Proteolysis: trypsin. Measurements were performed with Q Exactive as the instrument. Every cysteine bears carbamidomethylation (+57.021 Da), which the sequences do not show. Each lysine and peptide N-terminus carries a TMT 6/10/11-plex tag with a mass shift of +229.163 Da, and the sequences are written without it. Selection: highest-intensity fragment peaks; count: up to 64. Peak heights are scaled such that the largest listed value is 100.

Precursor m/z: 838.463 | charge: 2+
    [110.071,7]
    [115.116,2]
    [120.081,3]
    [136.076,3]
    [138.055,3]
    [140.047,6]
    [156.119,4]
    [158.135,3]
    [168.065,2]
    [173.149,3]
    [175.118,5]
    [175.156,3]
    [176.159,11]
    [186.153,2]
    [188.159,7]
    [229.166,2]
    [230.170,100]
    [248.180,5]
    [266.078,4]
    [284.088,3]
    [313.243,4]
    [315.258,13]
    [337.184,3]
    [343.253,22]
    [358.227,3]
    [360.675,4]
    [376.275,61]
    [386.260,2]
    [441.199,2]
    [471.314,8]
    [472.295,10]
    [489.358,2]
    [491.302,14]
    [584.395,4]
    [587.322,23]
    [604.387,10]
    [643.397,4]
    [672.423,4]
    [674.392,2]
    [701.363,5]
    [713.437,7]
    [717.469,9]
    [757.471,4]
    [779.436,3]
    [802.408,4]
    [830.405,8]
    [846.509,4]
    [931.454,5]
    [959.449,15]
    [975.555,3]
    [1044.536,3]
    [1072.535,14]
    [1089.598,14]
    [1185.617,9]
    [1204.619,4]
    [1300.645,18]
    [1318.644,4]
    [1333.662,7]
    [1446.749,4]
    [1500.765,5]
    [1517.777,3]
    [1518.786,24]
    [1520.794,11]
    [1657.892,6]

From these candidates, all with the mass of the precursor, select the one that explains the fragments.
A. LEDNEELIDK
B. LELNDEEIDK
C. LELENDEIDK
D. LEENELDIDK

Option: A; peptide: LEDNEELIDK.

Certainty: firm
Identified fragments:
230.170 → whole tag
315.258 → a(1)
343.253 → b(1)
376.275 → y(1)
472.295 → b(2)
491.302 → y(2)
587.322 → b(3)
604.387 → y(3)
701.363 → b(4)
717.469 → y(4)
802.408 → a(5)
830.405 → b(5)
846.509 → y(5)
931.454 → a(6)
959.449 → b(6)
975.555 → y(6)
1044.536 → a(7)
1072.535 → b(7)
1089.598 → y(7)
1185.617 → b(8)
1204.619 → y(8)
1300.645 → b(9)
1333.662 → y(9)